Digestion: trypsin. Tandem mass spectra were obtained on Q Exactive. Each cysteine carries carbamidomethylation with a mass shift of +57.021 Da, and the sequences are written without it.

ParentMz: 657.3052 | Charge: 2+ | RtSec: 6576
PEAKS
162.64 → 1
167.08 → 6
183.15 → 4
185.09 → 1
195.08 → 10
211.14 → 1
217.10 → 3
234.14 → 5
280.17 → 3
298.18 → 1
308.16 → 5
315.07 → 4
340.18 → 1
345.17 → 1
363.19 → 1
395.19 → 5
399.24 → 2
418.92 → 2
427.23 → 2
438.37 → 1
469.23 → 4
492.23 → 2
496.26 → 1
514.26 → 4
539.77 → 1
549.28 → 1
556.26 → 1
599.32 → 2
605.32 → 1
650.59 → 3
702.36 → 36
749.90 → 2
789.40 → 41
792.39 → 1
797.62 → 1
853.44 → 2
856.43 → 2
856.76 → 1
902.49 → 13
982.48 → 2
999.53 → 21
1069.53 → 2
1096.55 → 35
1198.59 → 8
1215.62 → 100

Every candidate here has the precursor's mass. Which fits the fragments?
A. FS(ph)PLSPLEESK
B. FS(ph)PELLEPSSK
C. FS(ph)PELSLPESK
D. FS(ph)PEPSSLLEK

A fits best. Per candidate, the matched b and y ions number 9 for A, 4 for B, 5 for C and 3 for D.

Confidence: 99%
Annotated peaks: 167.08 = int(SP-H2O) | 183.15 = int(PL-CO) | 185.09 = int(SP) | 211.14 = int(PL) | 217.10 = b(2)-H3PO4+ | 234.14 = y(2)+ | 280.17 = int(PLS-H2O) | 298.18 = int(PLS) | 315.07 = b(2)+ | 340.18 = int(PLE) | 345.17 = y(3)-H2O+ | 363.19 = y(3)+ | 427.23 = b(4)-H3PO4+ | 469.23 = int(PLEE) | 492.23 = y(4)+ | 514.26 = b(5)-H3PO4+ | 556.26 = int(PLEES) | 605.32 = y(5)+ | 702.36 = y(6)+ | 789.40 = y(7)+ | 853.44 = b(8)-H3PO4+ | 902.49 = y(8)+ | 982.48 = b(9)-H3PO4+ | 999.53 = y(9)+ | 1069.53 = b(10)-H3PO4+